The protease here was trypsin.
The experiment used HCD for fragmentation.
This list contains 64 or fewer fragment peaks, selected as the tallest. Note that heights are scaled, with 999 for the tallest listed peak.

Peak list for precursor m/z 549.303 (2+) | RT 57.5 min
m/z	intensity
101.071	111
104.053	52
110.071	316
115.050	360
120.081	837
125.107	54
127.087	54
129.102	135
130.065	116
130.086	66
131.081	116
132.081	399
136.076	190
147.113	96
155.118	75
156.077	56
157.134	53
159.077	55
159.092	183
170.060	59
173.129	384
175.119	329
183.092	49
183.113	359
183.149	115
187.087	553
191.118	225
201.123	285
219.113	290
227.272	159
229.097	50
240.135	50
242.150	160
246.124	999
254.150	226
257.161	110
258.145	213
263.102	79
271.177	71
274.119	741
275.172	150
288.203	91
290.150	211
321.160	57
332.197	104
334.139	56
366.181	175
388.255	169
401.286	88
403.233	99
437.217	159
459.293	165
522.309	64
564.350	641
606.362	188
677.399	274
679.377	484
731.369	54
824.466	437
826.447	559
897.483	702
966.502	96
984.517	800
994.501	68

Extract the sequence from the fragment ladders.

The precursor is at m/z 549.303, its charge is 2+, and its neutral mass is 1096.591 Da.

The y ions, taken from the C-terminus, build up from water plus a proton (19.018):
y1 175.119: +156.101 = R
y2 288.203: +113.084 = L/I
y3 401.286: +113.083 = L/I
y4 564.350: +163.064 = Y
y5 679.377: +115.027 = D
y6 826.447: +147.070 = F
y7 897.483: +71.036 = A
y8 984.517: +87.034 = S
Gap from the last y ion to MH+: 113.08 = L/I

The sequence assigned to this spectrum is LSAFDYLIR, and its computed mass is 1096.592 Da. The mass differences alone cannot distinguish L from I.

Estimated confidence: 99%
Marked peaks: 120.081 is Imm-F; 131.081 is internal SA-CO; 136.076 is Imm-Y; 159.077 is internal SA; 173.129 is a2; 175.119 is y1; 183.113 is b2-H2O; 191.118 is internal AF-CO; 201.123 is b2; 219.113 is internal AF; 254.150 is b3-H2O; 263.102 is internal FD; 271.177 is y2-NH3; 288.203 is y2; 334.139 is internal AFD; 401.286 is y3; 564.350 is y4; 679.377 is y5; 826.447 is y6; 897.483 is y7; 966.502 is y8-H2O; 984.517 is y8